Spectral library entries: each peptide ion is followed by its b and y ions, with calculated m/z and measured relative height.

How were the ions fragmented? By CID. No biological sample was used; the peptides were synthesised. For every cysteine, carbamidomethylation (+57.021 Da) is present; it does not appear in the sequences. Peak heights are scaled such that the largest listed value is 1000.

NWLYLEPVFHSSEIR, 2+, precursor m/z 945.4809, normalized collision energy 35
{288.2030, 27} (y2) / {301.1295, 60} (b2) / {414.2136, 199} (b3) / {417.2456, 8} (y3) /
{438.2221, 6} (y7++) / {504.2776, 20} (y4) / {536.2827, 28} (y9++) / {577.2769, 81} (b4) /
{591.3097, 86} (y5) / {600.8040, 14} (y10++) / {650.3297, 7} (b10++) / {657.3461, 21} (y11++) /
{690.3610, 68} (b5) / {728.3686, 126} (y6) / {737.3617, 2} (b12++) / {738.8777, 141} (y12++) /
{795.4197, 268} (y13++) / {819.4036, 128} (b6) / {858.4250, 9} (b14++) / {875.4370, 122} (y7) /
{888.4594, 49} (y14++) / {916.4564, 17} (b7) / {974.5054, 18} (y8) / {1015.5247, 19} (b8) /
{1071.5582, 1000} (y9) / {1162.5931, 23} (b9) / {1200.6007, 362} (y10) / {1299.6521, 48} (b10) /
{1313.6848, 245} (y11) / {1386.6841, 17} (b11) / {1473.7162, 5} (b12) / {1476.7482, 180} (y12) /
{1589.8323, 42} (y13) / {1602.7587, 42} (b13) / {1715.8428, 13} (b14)

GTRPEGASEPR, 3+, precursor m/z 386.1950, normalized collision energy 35
{136.5895, 7} (y2++) / {159.0764, 42} (b2) / {175.1190, 42} (y1) / {201.1108, 71} (y3++) /
{244.6268, 254} (y4++) / {271.1401, 50} (b5++) / {272.1717, 239} (y2) / {280.1454, 68} (y5++) /
{299.6508, 138} (b6++) / {308.6561, 534} (y6++) / {315.1775, 52} (b3) / {335.1694, 1000} (b7++) /
{378.6854, 394} (b8++) / {401.2143, 127} (y3) / {412.2303, 12} (b4) / {421.7038, 106} (y8++) /
{443.2067, 152} (b9++) / {488.2463, 540} (y4) / {491.7331, 90} (b10++) / {499.7543, 137} (y9++) /
{541.2729, 107} (b5) / {559.2834, 22} (y5) / {598.2944, 44} (b6) / {616.3049, 36} (y6) /
{669.3315, 120} (b7) / {756.3635, 4} (b8)

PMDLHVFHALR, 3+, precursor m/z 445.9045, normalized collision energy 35
{175.1190, 61} (y1) / {180.1237, 5} (y3++) / {229.1005, 112} (b2) / {248.6532, 134} (y4++) /
{288.2030, 58} (y2) / {297.6389, 225} (b5++) / {322.1874, 150} (y5++) / {344.1275, 196} (b3) /
{347.1731, 219} (b6++) / {359.2401, 198} (y3) / {371.7216, 262} (y6++) / {420.7073, 120} (b7++) /
{440.2510, 256} (y7++) / {457.2115, 54} (b4) / {489.2367, 100} (b8++) / {496.2990, 638} (y4) /
{496.7931, 638} (y8++) / {524.7553, 63} (b9++) / {554.3065, 872} (y9++) / {581.2973, 53} (b10++) /
{594.2704, 274} (b5) / {619.8268, 1000} (y10++) / {643.3674, 383} (y5) / {693.3389, 79} (b6) /
{742.4359, 121} (y6) / {840.4073, 26} (b7) / {879.4948, 9} (y7) / {1048.5033, 1} (b9) /
{1107.6058, 1} (y9)

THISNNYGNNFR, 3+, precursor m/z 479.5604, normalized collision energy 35
{175.1190, 11} (y1) / {176.6026, 1} (b3++) / {218.6188, 5} (y3++) / {220.1186, 2} (b4++) /
{239.1139, 4} (b2) / {275.6403, 19} (y4++) / {277.1401, 2} (b5++) / {304.1510, 81} (y5++) /
{322.1874, 36} (y2) / {334.1616, 84} (b6++) / {352.1979, 5} (b3) / {385.6826, 87} (y6++) /
{415.6932, 948} (b7++) / {436.2303, 165} (y3) / {439.2299, 6} (b4) / {442.7041, 43} (y7++) /
{444.2039, 78} (b8++) / {501.2254, 42} (b9++) / {543.2416, 6} (y9++) / {550.2732, 139} (y4) /
{553.2729, 18} (b5) / {558.2469, 27} (b10++) / {599.7836, 4} (y10++) / {607.2947, 1000} (y5) /
{631.7811, 42} (b11++) / {667.3158, 257} (b6) / {668.3130, 52} (y11++) / {770.3580, 36} (y6) /
{830.3792, 50} (b7) / {887.4006, 6} (b8)

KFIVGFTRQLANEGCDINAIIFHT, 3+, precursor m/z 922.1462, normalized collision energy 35
{257.1244, 7} (y2) / {276.1707, 64} (b2) / {351.2027, 15} (y6++) / {389.2547, 134} (b3) /
{397.2340, 31} (b7++) / {404.1928, 134} (y3) / {408.2242, 48} (y7++) / {475.2845, 58} (b8++) /
{488.3231, 143} (b4) / {517.2769, 149} (y4) / {522.2797, 50} (y9++) / {539.3138, 136} (b9++) /
{545.3446, 68} (b5) / {595.8558, 110} (b10++) / {602.2950, 29} (y10++) / {630.3610, 150} (y5) /
{631.3744, 209} (b11++) / {688.3959, 86} (b12++) / {692.4130, 232} (b6) / {695.3270, 223} (y12++) /
{701.3981, 161} (y6) / {752.3484, 490} (y13++) / {752.9172, 490} (b13++) / {781.4279, 361} (b14++) /
{787.8670, 334} (y14++) / {793.4607, 272} (b7) / {815.4410, 494} (y7) / {844.4091, 1000} (y15++) /
{861.4432, 915} (b15++) / {908.4384, 483} (y16++) / {928.5251, 179} (y8) / {949.5618, 170} (b8) /
{975.4987, 401} (b17++) / {986.4889, 380} (y17++) / {1032.5201, 305} (b18++) / {1037.0127, 426} (y18++) /
{1043.5520, 428} (y9) / {1068.0387, 436} (b19++) / {1077.6204, 133} (b9) / {1110.5470, 289} (y19++) /
{1124.5808, 911} (b20++) / {1139.0576, 503} (y20++) / {1181.1228, 735} (b21++) / {1188.5919, 750} (y21++) /
{1190.7045, 320} (b10) / {1203.5826, 360} (y10) / {1245.1339, 725} (y22++) / {1254.6570, 832} (b22++) /
{1260.6041, 486} (y11) / {1261.7416, 167} (b11) / {1318.6681, 740} (y23++) / {1323.1865, 207} (b23++) /
{1375.7844, 67} (b12) / {1389.6467, 53} (y12) / {1503.6897, 193} (y13) / {1504.8270, 116} (b13) /
{1561.8485, 28} (b14) / {1574.7268, 26} (y14) / {1687.8108, 9} (y15)

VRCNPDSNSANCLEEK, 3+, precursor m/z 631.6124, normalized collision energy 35
{256.1768, 22} (b2) / {276.1554, 120} (y2) / {314.1552, 28} (b5++) / {339.6600, 30} (y5++) /
{371.6687, 236} (b6++) / {396.6815, 95} (y6++) / {405.1980, 182} (y3) / {415.1847, 178} (b7++) /
{416.2075, 36} (b3) / {432.2000, 95} (y7++) / {472.2061, 225} (b8++) / {475.7160, 177} (y8++) /
{515.7222, 620} (b9++) / {518.2820, 153} (y4) / {530.2504, 281} (b4) / {532.7375, 129} (y9++) /
{551.2407, 500} (b10++) / {576.2535, 150} (y10++) / {608.2622, 381} (b11++) / {678.3127, 296} (y5) /
{682.2933, 196} (y12++) / {688.2775, 122} (b12++) / {739.3148, 5} (y13++) / {742.3301, 256} (b6) /
{744.8196, 235} (b13++) / {792.3557, 1000} (y6) / {809.3408, 361} (b14++) / {819.3301, 47} (y14++) /
{829.3621, 154} (b7) / {863.3928, 626} (y7) / {873.8621, 411} (b15++) / {897.3807, 16} (y15++) /
{943.4050, 120} (b8) / {950.4247, 275} (y8) / {1030.4370, 50} (b9) / {1064.4677, 53} (y9) /
{1101.4742, 41} (b10) / {1151.4998, 38} (y10) / {1215.5171, 6} (b11)

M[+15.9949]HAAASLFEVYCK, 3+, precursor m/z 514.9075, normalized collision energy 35
{147.1128, 6} (y1) / {154.0754, 1} (y2++) / {214.0916, 3} (b4++) / {285.1016, 27} (b2) /
{285.1412, 27} (y4++) / {293.1261, 7} (b6++) / {307.1435, 92} (y2) / {349.6625, 214} (y5++) /
{349.6682, 214} (b7++) / {356.1387, 4} (b3) / {423.1967, 917} (y6++) / {423.2024, 917} (b8++) /
{427.1758, 9} (b4) / {470.2068, 591} (y3) / {479.7388, 51} (y7++) / {487.7237, 674} (b9++) /
{498.2129, 42} (b5) / {523.2548, 44} (y8++) / {537.2579, 581} (b10++) / {558.7733, 5} (y9++) /
{569.2752, 470} (y4) / {585.2449, 56} (b6) / {618.7896, 120} (b11++) / {629.8105, 2} (y11++) /
{698.3178, 1000} (y5) / {698.3290, 1000} (b7) / {698.3399, 1000} (y12++) / {698.8049, 1000} (b12++) /
{845.3862, 301} (y6) / {845.3975, 301} (b8) / {958.4703, 1} (y7) / {974.4400, 78} (b9) /
{1045.5023, 1} (y8) / {1073.5084, 8} (b10) / {1236.5718, 2} (b11)

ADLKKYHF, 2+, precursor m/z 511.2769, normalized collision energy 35
{166.0863, 17} (y1) / {187.0713, 7} (b2) / {297.6554, 1} (y4++) / {300.1554, 12} (b3) /
{303.1452, 37} (y2) / {360.2080, 1} (b6++) / {361.7029, 29} (y5++) / {418.2449, 1000} (y6++) /
{428.2504, 5} (b4) / {428.7374, 562} (b7++) / {466.2085, 48} (y3) / {475.7584, 51} (y7++) /
{556.3453, 13} (b5) / {594.3035, 118} (y4) / {719.4086, 24} (b6) / {722.3984, 67} (y5) /
{835.4825, 16} (y6) / {856.4676, 28} (b7) / {950.5094, 1} (y7)

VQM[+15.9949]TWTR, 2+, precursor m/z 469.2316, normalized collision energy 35
{175.1190, 25} (y1) / {228.1343, 336} (b2) / {276.1666, 96} (y2) / {355.6682, 15} (y5++) /
{375.1697, 81} (b3) / {419.6974, 281} (y6++) / {462.2459, 76} (y3) / {476.2173, 11} (b4) /
{563.2936, 250} (y4) / {662.2966, 33} (b5) / {710.3290, 1000} (y5) / {763.3444, 20} (b6) /
{838.3876, 23} (y6)

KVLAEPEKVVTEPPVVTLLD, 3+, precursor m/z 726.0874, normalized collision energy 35
{228.1707, 1} (b2) / {247.1288, 29} (y2) / {271.1708, 1} (b5++) / {341.2547, 1} (b3) /
{360.2129, 8} (y3) / {384.2185, 2} (b7++) / {412.2918, 1} (b4) / {448.2660, 2} (b8++) /
{461.2606, 17} (y4) / {497.8002, 4} (b9++) / {541.3344, 7} (b5) / {547.3344, 18} (b10++) /
{560.3290, 13} (y5) / {597.8583, 11} (b11++) / {638.3872, 1000} (b6) / {659.3974, 45} (y6) /
{662.3796, 218} (b12++) / {705.4161, 6} (y13++) / {710.9059, 9} (b13++) / {756.4502, 1} (y7) /
{759.4323, 3} (b14++) / {767.4298, 1} (b7) / {769.9374, 1} (y14++) / {808.9666, 46} (b15++) /
{818.4638, 4} (y15++) / {853.5029, 97} (y8) / {858.5007, 123} (b16++) / {895.5247, 2} (b8) /
{909.0246, 178} (b17++) / {918.5037, 4} (y17++) / {965.5666, 502} (b18++) / {982.5455, 4} (y9) /
{994.5931, 2} (b9) / {1022.1086, 9} (b19++) / {1024.5800, 6} (y19++) / {1083.5933, 5} (y10) /
{1093.6616, 1} (b10) / {1182.6616, 1} (y11) / {1194.7092, 1} (b11) / {1281.7301, 1} (y12) /
{1323.7518, 3} (b12) / {1409.8250, 1} (y13) / {1420.8046, 1} (b13)